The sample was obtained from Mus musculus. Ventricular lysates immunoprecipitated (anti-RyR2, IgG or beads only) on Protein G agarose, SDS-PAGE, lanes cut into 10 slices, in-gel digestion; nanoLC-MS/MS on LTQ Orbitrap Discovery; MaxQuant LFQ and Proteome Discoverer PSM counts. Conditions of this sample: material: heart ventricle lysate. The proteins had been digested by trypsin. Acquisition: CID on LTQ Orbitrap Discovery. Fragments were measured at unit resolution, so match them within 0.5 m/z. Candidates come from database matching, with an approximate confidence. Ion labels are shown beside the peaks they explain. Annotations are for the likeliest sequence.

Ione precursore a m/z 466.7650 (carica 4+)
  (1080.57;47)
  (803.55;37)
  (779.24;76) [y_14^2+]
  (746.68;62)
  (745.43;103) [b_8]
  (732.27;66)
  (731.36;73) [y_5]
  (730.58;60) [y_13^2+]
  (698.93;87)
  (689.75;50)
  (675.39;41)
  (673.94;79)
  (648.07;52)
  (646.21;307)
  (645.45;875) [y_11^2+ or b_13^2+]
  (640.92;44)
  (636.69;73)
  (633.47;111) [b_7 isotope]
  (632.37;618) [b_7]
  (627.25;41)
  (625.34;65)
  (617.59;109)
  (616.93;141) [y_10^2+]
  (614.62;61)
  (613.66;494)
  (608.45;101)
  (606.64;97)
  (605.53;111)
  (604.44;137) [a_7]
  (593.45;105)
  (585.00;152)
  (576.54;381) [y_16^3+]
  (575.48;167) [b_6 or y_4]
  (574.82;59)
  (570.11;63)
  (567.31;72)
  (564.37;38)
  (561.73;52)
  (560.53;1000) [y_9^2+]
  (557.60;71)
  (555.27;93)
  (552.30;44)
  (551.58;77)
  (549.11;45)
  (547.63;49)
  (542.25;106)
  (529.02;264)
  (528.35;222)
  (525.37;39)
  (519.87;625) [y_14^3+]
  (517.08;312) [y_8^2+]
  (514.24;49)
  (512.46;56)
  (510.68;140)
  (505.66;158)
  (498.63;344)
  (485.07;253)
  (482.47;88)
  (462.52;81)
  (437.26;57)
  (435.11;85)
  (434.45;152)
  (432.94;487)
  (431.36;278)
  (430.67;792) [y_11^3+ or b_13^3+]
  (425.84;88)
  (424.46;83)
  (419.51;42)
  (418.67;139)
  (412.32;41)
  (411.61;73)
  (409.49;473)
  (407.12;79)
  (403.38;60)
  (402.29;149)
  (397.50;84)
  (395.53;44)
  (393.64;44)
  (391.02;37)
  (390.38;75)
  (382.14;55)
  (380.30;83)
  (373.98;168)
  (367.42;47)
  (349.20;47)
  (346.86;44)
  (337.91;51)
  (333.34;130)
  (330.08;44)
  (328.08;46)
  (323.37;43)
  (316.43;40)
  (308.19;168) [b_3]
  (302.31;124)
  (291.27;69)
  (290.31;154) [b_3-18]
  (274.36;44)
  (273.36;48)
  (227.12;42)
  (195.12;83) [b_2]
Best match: HGLPGIGLSTSLRPRM[Oxidation]R
Probability: 99%
Molecular formula: C79H138N28O22S; Monoisotopic mass: 1863.0261 Da; Precursor error: +2.6 ppm; Explained intensity: 41%; Bond coverage: 8 of 16; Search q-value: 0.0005; Neutral mass: 1863.031 Da